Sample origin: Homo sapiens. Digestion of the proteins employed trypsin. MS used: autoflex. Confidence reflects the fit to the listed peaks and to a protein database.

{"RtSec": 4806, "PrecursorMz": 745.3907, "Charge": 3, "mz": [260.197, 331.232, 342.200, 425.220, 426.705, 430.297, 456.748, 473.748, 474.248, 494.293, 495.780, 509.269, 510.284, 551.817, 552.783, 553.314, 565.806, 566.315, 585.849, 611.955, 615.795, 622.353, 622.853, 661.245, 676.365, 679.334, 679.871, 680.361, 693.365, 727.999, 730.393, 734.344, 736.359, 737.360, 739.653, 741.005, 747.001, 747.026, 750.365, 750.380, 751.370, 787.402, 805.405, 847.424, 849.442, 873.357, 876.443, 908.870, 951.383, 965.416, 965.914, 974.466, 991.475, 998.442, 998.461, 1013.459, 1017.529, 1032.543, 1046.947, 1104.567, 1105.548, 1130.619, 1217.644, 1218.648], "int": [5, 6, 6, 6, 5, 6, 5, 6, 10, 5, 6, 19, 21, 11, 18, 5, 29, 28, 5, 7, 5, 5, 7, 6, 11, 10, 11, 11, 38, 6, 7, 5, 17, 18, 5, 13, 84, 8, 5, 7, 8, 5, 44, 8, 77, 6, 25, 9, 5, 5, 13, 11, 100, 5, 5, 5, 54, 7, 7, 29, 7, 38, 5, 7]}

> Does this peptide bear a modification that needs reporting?
No, nothing to report.

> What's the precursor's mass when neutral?
2233.150 Da; that is (m/z − 1.00728) times 3.

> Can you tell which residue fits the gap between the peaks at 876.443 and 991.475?
The spacing of 115.032 matches aspartate (D), whose residue mass is 115.027.

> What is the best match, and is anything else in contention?
VAEEHLGIPALLDAEDMVALK, almost certain, 99%

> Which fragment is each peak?
y(9) = 991.475, b(8) = 849.442, b(10) = 1017.529, y(7) = 805.405, y(13)(2+) = 693.365, b(11) = 1130.619, b(11)(2+) = 565.806, y(10) = 1104.567, y(8) = 876.443, b(10)(2+) = 509.269, y(10)(2+) = 552.783, b(7) = 736.359, y(6) = 676.365, b(13)(2+) = 679.871, y(9)-17 = 974.466, b(6) = 679.334, y(19)(2+) = 1032.543, y(11) 13C = 1218.648, b(12)(2+) 13C = 622.853, y(4) = 430.297, b(9)(2+) = 473.748, y(3) = 331.232, int. LLD = 342.200, b(8)(2+) = 425.220, y(2) = 260.197, y(7)-18 = 787.402, y(11) = 1217.644, b(12)(2+) = 622.353

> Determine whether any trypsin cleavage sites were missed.
No.

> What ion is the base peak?
m/z 991.475: y(9), the last 9 residues (DAEDMVALK), charge 1+.

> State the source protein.
MICAL-like protein 2 (MICALL2, Q8IY33), residues 68 to 88.

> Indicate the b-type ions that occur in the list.
b6, b7, b8, b9, b10, b11, b12 and b13.